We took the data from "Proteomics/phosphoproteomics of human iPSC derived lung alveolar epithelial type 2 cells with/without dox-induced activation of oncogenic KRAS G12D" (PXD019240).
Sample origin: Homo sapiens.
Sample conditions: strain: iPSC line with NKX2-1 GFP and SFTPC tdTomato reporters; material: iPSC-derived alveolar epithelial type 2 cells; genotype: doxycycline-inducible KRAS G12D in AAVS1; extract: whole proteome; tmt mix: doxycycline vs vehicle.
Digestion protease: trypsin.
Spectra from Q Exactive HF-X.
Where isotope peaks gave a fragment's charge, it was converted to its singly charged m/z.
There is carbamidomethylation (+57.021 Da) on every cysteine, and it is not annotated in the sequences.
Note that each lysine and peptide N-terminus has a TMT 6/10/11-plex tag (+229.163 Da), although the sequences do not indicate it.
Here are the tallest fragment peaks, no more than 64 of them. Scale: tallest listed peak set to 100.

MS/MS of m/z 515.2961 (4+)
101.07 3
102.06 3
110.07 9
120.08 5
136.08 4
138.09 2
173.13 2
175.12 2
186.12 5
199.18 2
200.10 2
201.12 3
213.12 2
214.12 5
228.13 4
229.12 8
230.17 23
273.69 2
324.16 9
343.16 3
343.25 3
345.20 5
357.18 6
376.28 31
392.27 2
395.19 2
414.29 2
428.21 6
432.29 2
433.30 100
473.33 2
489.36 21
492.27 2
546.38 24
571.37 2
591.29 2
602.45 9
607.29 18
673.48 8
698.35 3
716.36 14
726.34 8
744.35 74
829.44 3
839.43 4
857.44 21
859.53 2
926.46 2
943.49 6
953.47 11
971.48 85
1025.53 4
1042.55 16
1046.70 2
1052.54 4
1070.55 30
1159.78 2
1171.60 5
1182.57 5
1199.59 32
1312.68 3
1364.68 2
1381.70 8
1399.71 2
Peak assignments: 376.28 is y1 +K | 433.30 is y2 +G | 546.38 is y3 +L | 273.69 is y3 2+ | 345.20 is b1 +D | 492.27 is b2 +F | 607.29 is b3 +N[+0.9840] | 744.35 is b4 +H | 857.44 is b5 +I | 971.48 is b6 +N | 1070.55 is b7 +V | 1199.59 is b8 +E | 1312.68 is b9 +L | 1399.71 is b10 +S | 726.34 is b4-H2O | 839.43 is b5-H2O | 953.47 is b6-H2O | 1052.54 is b7-H2O | 1182.57 is b8-NH3 | 591.29 is b8-H2O 2+ | 1381.70 is b10-H2O | 716.36 is a4 | 829.44 is a5 | 943.49 is a6 | 1042.55 is a7 | 1171.60 is a8 | 173.13 is internal LS-CO | 186.12 is internal NV-CO | 201.12 is internal LS | 214.12 is internal NV | 228.13 is internal IN | 229.12 is internal VE | 343.16 is internal NVE | 102.06 is immonium E | 110.07 is immonium H | 120.08 is immonium F | 230.17 is cleaved tag
Sequence: DFN[+0.9840]HINVELSLLGK
Reliability: 0.99
Modifications: deamidation on N3
Molecular formula: C88[13C]8H154N20[15N]2O27
Precursor mass error: -0.5 ppm
Explained intensity: 84%
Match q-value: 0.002
Protein: Large ribosomal subunit protein uL6 (RPL9, P32969)
Location: 37-50
Species: Homo sapiens
Observed mass: 2057.155 Da
Residues the ladder does not order: none